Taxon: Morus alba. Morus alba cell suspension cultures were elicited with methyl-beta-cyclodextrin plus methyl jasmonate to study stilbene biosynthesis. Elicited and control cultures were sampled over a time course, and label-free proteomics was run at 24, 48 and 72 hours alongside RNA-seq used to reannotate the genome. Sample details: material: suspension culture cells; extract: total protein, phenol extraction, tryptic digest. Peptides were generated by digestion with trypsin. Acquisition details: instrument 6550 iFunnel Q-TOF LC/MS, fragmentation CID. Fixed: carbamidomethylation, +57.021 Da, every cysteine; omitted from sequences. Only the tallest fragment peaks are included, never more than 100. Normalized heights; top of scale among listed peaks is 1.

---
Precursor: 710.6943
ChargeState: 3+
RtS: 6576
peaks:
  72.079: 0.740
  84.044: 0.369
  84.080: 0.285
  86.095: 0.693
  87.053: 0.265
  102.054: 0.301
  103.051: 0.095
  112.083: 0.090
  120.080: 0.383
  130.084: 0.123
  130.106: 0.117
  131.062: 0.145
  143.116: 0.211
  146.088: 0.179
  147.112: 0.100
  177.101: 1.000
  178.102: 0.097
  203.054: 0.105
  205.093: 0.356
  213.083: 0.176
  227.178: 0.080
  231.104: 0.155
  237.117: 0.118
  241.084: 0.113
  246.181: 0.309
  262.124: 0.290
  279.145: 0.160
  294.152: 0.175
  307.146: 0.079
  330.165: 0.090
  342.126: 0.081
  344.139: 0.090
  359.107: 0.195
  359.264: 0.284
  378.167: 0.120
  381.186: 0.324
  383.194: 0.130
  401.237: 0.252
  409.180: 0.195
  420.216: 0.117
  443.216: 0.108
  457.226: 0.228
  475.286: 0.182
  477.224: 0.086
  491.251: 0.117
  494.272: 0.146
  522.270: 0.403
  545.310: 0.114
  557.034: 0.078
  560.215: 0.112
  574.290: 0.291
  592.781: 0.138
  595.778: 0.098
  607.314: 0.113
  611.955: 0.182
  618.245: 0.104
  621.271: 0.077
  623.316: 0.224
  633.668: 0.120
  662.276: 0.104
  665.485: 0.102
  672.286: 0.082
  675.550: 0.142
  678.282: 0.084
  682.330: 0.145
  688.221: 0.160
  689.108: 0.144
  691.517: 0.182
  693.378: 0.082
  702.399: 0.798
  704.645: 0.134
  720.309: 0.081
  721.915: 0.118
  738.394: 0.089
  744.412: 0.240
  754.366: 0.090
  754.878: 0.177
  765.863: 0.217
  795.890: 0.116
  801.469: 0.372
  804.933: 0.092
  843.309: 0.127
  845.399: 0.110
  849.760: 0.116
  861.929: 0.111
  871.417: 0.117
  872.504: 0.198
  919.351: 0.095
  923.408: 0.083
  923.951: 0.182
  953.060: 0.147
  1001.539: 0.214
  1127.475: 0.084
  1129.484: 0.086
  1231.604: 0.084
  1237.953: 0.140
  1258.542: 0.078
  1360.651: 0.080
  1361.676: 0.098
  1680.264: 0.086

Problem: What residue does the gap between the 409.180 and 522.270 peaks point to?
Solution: The spacing comes out at 113.090. That corresponds to leucine or isoleucine (L/I), residue mass 113.084.

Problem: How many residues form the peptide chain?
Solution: Peptide length = 19 residues.

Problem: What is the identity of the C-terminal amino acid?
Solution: Lysine (K)

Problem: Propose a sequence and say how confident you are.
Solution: GFGFITFETEQ[Deamidated]AVDDLLVK - 0.98

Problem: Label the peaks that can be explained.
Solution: imm V = 72.08, imm E-H2O = 84.04, imm K-NH3 = 84.08, imm L/I = 86.10, imm E = 102.05, imm F = 120.08, y1-NH3 = 130.08, y1 = 147.11, a2 = 177.10, b2 = 205.09, y2 = 246.18, y3 = 359.26, TFE internal = 378.17, y7^2 = 401.24, b4 = 409.18, DDLL internal = 457.23, ITFE internal = 491.25, a5 = 494.27, b5 = 522.27, y11-H2O^2 = 607.31, b6 = 623.32, y6 = 702.40, y13^2 = 754.37, y14-H2O^2 = 795.89, y7 = 801.47, y8 = 872.50, y9 = 1001.54, b11 = 1258.54, y12 = 1360.65

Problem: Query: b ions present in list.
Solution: b2, b4, b5, b6 and b11.

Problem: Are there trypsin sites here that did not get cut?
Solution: There are none.

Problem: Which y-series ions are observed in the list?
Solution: y1, y2, y3, y6, y7, y8, y9, y12 and y13.